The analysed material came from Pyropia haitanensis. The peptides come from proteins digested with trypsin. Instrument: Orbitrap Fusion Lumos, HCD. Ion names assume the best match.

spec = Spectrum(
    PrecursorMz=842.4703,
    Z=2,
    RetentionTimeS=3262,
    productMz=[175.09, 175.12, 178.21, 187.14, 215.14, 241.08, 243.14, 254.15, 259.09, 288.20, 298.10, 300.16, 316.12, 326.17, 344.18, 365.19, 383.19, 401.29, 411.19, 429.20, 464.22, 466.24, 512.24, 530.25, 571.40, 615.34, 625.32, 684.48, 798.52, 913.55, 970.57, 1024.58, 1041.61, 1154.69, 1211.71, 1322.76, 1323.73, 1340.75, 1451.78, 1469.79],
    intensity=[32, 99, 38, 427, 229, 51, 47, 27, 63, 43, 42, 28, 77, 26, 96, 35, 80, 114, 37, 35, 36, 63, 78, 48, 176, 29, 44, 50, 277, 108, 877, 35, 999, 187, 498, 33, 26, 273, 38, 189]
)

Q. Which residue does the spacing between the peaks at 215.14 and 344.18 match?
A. It works out to 129.04, which fits glutamate (E) (residue mass 129.04).

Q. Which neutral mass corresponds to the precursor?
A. 1682.926 Da = 2 × (m/z − 1.00728).

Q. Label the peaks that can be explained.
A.
ion	m/z
y(1)	175.12
a(2)	187.14
b(2)	215.14
internal-EE-H2O	241.08
internal-LE	243.14
internal-EE	259.09
y(2)	288.20
internal-EEG-H2O	298.10
internal-EGL	300.16
internal-EEG	316.12
b(3)-H2O	326.17
b(3)	344.18
y(3)	401.29
internal-LEEG	429.20
b(5)-H2O	512.24
b(5)	530.25
y(5)	571.40
b(6)-H2O	625.32
y(6)	684.48
y(7)	798.52
y(8)	913.55
y(9)	970.57
y(10)-NH3	1024.58
y(10)	1041.61
y(11)	1154.69
y(12)	1211.71
y(13)-H2O	1322.76
y(13)-NH3	1323.73
y(13)	1340.75
y(14)-H2O	1451.78
y(14)	1469.79

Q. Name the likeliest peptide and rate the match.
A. {"TLEEGLAGDNIGILLR": "99%"}